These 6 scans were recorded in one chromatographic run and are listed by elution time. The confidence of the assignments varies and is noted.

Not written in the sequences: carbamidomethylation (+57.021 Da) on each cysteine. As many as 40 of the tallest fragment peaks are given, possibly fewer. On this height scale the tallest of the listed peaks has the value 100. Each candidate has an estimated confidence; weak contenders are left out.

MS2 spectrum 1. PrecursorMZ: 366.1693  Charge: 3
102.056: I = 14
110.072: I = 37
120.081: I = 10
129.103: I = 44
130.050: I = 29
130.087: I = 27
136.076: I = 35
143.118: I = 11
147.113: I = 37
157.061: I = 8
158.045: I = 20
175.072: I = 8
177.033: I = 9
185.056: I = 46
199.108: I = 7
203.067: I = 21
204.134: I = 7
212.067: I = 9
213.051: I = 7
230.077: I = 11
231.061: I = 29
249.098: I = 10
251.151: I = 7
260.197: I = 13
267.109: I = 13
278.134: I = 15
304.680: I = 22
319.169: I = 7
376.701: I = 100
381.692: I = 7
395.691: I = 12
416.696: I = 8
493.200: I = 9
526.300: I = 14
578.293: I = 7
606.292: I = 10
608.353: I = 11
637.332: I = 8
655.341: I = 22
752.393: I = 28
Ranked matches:
1) NDN(+0.98)PEEHLK (moderate)
2) N(+0.98)DNPEEHLK (very weak)
Taxon: Homo sapiens
Labelled peaks, taking the likeliest candidate:
102.056: I = 14 "E immonium"
110.072: I = 37 "H immonium"
120.081: I = 10 "unknown"
129.103: I = 44 "y1-H2O"
130.050: I = 29 "unknown"
130.087: I = 27 "y1-NH3"
136.076: I = 35 "unknown"
143.118: I = 11 "unknown"
147.113: I = 37 "y1"
157.061: I = 8 "unknown"
158.045: I = 20 "unknown"
175.072: I = 8 "unknown"
177.033: I = 9 "unknown"
185.056: I = 46 "unknown"
199.108: I = 7 "unknown"
203.067: I = 21 "internal-DN(+0.98)-CO"
204.134: I = 7 "unknown"
212.067: I = 9 "b2-H2O"
213.051: I = 7 "b2-NH3"
230.077: I = 11 "b2"
231.061: I = 29 "internal-DN(+0.98)"
249.098: I = 10 "internal-EH-H2O"
251.151: I = 7 "internal-HL"
260.197: I = 13 "y2"
267.109: I = 13 "internal-EH"
278.134: I = 15 "unknown"
304.680: I = 22 "unknown"
319.169: I = 7 "y5-H2O 2+"
376.701: I = 100 "y6 2+"
381.692: I = 7 "unknown"
395.691: I = 12 "unknown"
416.696: I = 8 "unknown"
493.200: I = 9 "internal-PEEH"
526.300: I = 14 "y4"
578.293: I = 7 "unknown"
606.292: I = 10 "internal-PEEHL"
608.353: I = 11 "unknown"
637.332: I = 8 "y5-H2O"
655.341: I = 22 "y5"
752.393: I = 28 "y6"

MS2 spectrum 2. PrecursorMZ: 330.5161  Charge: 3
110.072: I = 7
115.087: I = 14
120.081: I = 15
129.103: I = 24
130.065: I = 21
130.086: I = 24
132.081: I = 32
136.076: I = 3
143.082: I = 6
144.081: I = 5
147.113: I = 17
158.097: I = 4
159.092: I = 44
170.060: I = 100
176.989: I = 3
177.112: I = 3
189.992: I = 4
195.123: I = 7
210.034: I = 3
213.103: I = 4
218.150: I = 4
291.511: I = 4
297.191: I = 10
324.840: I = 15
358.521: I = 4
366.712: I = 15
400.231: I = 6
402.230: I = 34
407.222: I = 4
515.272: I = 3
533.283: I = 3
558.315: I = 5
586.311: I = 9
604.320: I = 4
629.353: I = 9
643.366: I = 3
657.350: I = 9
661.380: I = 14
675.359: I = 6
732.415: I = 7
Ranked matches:
1) WAATRWAK (very strong)
PTMs: none | Molecular formula: C47H68N14O10 | Monoisotopic mass: 988.5243 Da | Share of listed intensity explained: 44% | Taxon: Homo sapiens | Residues the ladder does not order: T4-R5
Labelled peaks:
110.072: I = 7 "unknown"
115.087: I = 14 "unknown"
120.081: I = 15 "unknown"
129.103: I = 24 "y1-H2O"
130.065: I = 21 "unknown"
130.086: I = 24 "y1-NH3"
132.081: I = 32 "unknown"
136.076: I = 3 "unknown"
143.082: I = 6 "unknown"
144.081: I = 5 "unknown"
147.113: I = 17 "y1"
158.097: I = 4 "unknown"
159.092: I = 44 "W immonium"
170.060: I = 100 "unknown"
176.989: I = 3 "unknown"
177.112: I = 3 "unknown"
189.992: I = 4 "unknown"
195.123: I = 7 "unknown"
210.034: I = 3 "unknown"
213.103: I = 4 "unknown"
218.150: I = 4 "y2"
291.511: I = 4 "unknown"
297.191: I = 10 "unknown"
324.840: I = 15 "precursor-NH3 3+"
358.521: I = 4 "unknown"
366.712: I = 15 "y6 2+"
400.231: I = 6 "internal-AATR"
402.230: I = 34 "y7 2+"
407.222: I = 4 "unknown"
515.272: I = 3 "internal-ATRW"
533.283: I = 3 "unknown"
558.315: I = 5 "a5"
586.311: I = 9 "b5"
604.320: I = 4 "unknown"
629.353: I = 9 "unknown"
643.366: I = 3 "y5-H2O"
657.350: I = 9 "unknown"
661.380: I = 14 "y5"
675.359: I = 6 "unknown"
732.415: I = 7 "y6"

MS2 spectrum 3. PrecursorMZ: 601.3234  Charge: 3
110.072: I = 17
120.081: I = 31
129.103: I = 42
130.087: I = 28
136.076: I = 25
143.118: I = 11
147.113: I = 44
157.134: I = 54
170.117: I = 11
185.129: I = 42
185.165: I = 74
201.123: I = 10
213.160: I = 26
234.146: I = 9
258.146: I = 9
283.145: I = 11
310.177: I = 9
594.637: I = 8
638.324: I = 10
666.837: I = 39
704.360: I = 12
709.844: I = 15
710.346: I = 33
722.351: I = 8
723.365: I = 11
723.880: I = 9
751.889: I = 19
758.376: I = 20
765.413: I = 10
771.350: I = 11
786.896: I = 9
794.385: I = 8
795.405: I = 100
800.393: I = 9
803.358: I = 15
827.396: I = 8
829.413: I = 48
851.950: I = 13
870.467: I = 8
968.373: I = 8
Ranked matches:
1) VLSGLGGAAASSHRDIYK (strong)
PTMs: none | Molecular formula: C78H128N24O25 | Monoisotopic mass: 1800.9482 Da | Share of listed intensity explained: 54% | Taxon: Homo sapiens | Residues the ladder does not order: G4-L5, G7-I16
Labelled peaks:
110.072: I = 17 "H immonium"
120.081: I = 31 "unknown"
129.103: I = 42 "y1-H2O"
130.087: I = 28 "y1-NH3"
136.076: I = 25 "Y immonium"
143.118: I = 11 "unknown"
147.113: I = 44 "y1"
157.134: I = 54 "unknown"
170.117: I = 11 "unknown"
185.129: I = 42 "unknown"
185.165: I = 74 "a2"
201.123: I = 10 "internal-LS"
213.160: I = 26 "b2"
234.146: I = 9 "unknown"
258.146: I = 9 "internal-LSG"
283.145: I = 11 "unknown"
310.177: I = 9 "y2"
594.637: I = 8 "unknown"
638.324: I = 10 "y12 2+"
666.837: I = 39 "y13 2+"
704.360: I = 12 "unknown"
709.844: I = 15 "unknown"
710.346: I = 33 "unknown"
722.351: I = 8 "unknown"
723.365: I = 11 "unknown"
723.880: I = 9 "unknown"
751.889: I = 19 "y15 2+"
758.376: I = 20 "unknown"
765.413: I = 10 "unknown"
771.350: I = 11 "unknown"
786.896: I = 9 "y16-NH3 2+"
794.385: I = 8 "unknown"
795.405: I = 100 "y16 2+"
800.393: I = 9 "unknown"
803.358: I = 15 "unknown"
827.396: I = 8 "unknown"
829.413: I = 48 "unknown"
851.950: I = 13 "y17 2+"
870.467: I = 8 "unknown"
968.373: I = 8 "unknown"

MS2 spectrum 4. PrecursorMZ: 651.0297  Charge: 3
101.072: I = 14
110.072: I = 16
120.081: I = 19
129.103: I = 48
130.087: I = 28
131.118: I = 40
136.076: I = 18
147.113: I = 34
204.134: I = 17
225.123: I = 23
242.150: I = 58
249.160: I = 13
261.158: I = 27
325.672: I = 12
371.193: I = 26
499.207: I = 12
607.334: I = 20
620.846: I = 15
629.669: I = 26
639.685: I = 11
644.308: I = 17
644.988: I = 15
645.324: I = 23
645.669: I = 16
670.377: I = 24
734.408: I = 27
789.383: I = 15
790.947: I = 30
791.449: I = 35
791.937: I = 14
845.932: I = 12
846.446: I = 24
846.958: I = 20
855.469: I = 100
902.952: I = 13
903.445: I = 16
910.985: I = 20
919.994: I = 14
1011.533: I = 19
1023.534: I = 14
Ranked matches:
1) LQELQVNLVRSHSSGVGK (strong)
PTMs: none | Molecular formula: C83H143N27O27 | Monoisotopic mass: 1950.0647 Da | Share of listed intensity explained: 57% | Taxon: Homo sapiens | Residues the ladder does not order: L1-Q2, N7-V16
Labelled peaks:
101.072: I = 14 "Q immonium"
110.072: I = 16 "H immonium"
120.081: I = 19 "unknown"
129.103: I = 48 "y1-H2O"
130.087: I = 28 "y1-NH3"
131.118: I = 40 "unknown"
136.076: I = 18 "unknown"
147.113: I = 34 "y1"
204.134: I = 17 "y2"
225.123: I = 23 "b2-NH3"
242.150: I = 58 "b2"
249.160: I = 13 "unknown"
261.158: I = 27 "unknown"
325.672: I = 12 "unknown"
371.193: I = 26 "b3"
499.207: I = 12 "unknown"
607.334: I = 20 "unknown"
620.846: I = 15 "y12 2+"
629.669: I = 26 "unknown"
639.685: I = 11 "unknown"
644.308: I = 17 "unknown"
644.988: I = 15 "unknown"
645.324: I = 23 "unknown"
645.669: I = 16 "unknown"
670.377: I = 24 "y13 2+"
734.408: I = 27 "y14 2+"
789.383: I = 15 "unknown"
790.947: I = 30 "y15 2+"
791.449: I = 35 "y15 2+ isotope"
791.937: I = 14 "unknown"
845.932: I = 12 "unknown"
846.446: I = 24 "unknown"
846.958: I = 20 "y16-NH3 2+"
855.469: I = 100 "y16 2+"
902.952: I = 13 "unknown"
903.445: I = 16 "unknown"
910.985: I = 20 "y17-NH3 2+"
919.994: I = 14 "unknown"
1011.533: I = 19 "unknown"
1023.534: I = 14 "unknown"

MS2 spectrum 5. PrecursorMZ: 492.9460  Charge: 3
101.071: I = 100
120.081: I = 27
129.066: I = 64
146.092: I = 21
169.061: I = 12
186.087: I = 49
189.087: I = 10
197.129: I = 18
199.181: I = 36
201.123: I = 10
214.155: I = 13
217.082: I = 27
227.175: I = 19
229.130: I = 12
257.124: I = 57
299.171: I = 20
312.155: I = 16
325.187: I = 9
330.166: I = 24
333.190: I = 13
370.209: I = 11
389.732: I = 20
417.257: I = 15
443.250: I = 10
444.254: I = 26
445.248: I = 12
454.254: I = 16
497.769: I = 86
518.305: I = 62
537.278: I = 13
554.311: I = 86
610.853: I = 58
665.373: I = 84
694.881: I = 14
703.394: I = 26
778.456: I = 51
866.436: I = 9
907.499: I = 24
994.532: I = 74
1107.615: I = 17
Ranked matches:
1) AGQLLSELFTNRK (moderate)
2) AGQLISELFTNRK (very weak)
Labelled peaks, taking the likeliest candidate:
101.071: I = 100 "a2"
120.081: I = 27 "F immonium"
129.066: I = 64 "b2"
146.092: I = 21 "unknown"
169.061: I = 12 "unknown"
186.087: I = 49 "internal-GQ"
189.087: I = 10 "internal-SE-CO"
197.129: I = 18 "unknown"
199.181: I = 36 "internal-LL-CO"
201.123: I = 10 "internal-LS"
214.155: I = 13 "unknown"
217.082: I = 27 "internal-SE"
227.175: I = 19 "internal-LL"
229.130: I = 12 "a3"
257.124: I = 57 "b3"
299.171: I = 20 "internal-GQL"
312.155: I = 16 "internal-LSE-H2O"
325.187: I = 9 "unknown"
330.166: I = 24 "internal-LSE"
333.190: I = 13 "y5 2+"
370.209: I = 11 "b4"
389.732: I = 20 "y6 2+"
417.257: I = 15 "y3"
443.250: I = 10 "internal-LLSE"
444.254: I = 26 "unknown"
445.248: I = 12 "y7-H2O 2+"
454.254: I = 16 "y7 2+"
497.769: I = 86 "y8 2+"
518.305: I = 62 "y4"
537.278: I = 13 "unknown"
554.311: I = 86 "y9 2+"
610.853: I = 58 "y10 2+"
665.373: I = 84 "y5"
694.881: I = 14 "y12-NH3 2+"
703.394: I = 26 "y12 2+"
778.456: I = 51 "y6"
866.436: I = 9 "unknown"
907.499: I = 24 "y7"
994.532: I = 74 "y8"
1107.615: I = 17 "y9"

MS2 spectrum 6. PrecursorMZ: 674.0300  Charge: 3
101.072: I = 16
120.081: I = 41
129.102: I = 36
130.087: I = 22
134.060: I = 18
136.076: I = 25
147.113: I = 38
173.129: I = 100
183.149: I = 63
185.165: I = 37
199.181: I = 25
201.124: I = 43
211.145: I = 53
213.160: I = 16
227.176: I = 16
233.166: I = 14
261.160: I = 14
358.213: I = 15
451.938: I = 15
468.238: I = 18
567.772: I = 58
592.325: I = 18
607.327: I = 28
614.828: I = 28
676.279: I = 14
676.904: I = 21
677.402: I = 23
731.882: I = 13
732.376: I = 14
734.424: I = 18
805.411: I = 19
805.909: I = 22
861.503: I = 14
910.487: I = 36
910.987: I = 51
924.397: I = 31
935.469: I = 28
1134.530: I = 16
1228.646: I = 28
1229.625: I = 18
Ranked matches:
1) TVPLFPHPPVPSLSTSESK (strong)
PTMs: none | Molecular formula: C93H146N22O28 | Monoisotopic mass: 2019.0677 Da | Share of listed intensity explained: 52% | Taxon: Homo sapiens | Residues the ladder does not order: T1-V2, P3-L4, P6-H7, P8-V10, P11-S18
Labelled peaks:
101.072: I = 16 "unknown"
120.081: I = 41 "F immonium"
129.102: I = 36 "y1-H2O"
130.087: I = 22 "y1-NH3"
134.060: I = 18 "unknown"
136.076: I = 25 "unknown"
147.113: I = 38 "y1"
173.129: I = 100 "a2"
183.149: I = 63 "unknown"
185.165: I = 37 "unknown"
199.181: I = 25 "unknown"
201.124: I = 43 "b2"
211.145: I = 53 "unknown"
213.160: I = 16 "unknown"
227.176: I = 16 "unknown"
233.166: I = 14 "unknown"
261.160: I = 14 "unknown"
358.213: I = 15 "internal-PLF"
451.938: I = 15 "unknown"
468.238: I = 18 "y9 2+"
567.772: I = 58 "unknown"
592.325: I = 18 "internal-PLFPH"
607.327: I = 28 "y17 3+"
614.828: I = 28 "y12 2+"
676.279: I = 14 "unknown"
676.904: I = 21 "unknown"
677.402: I = 23 "unknown"
731.882: I = 13 "y14 2+"
732.376: I = 14 "unknown"
734.424: I = 18 "unknown"
805.411: I = 19 "y15 2+"
805.909: I = 22 "y15 2+ isotope"
861.503: I = 14 "unknown"
910.487: I = 36 "y17 2+"
910.987: I = 51 "y17 2+ isotope"
924.397: I = 31 "unknown"
935.469: I = 28 "y9"
1134.530: I = 16 "unknown"
1228.646: I = 28 "y12"
1229.625: I = 18 "unknown"

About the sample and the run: The sample was prepared from Homo sapiens. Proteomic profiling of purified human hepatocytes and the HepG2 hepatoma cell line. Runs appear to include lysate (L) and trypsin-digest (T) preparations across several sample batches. Conditions of this sample: method: Q Exactive, LC-MS/MS. enzyme=trypsin. Fragmentation = HCD.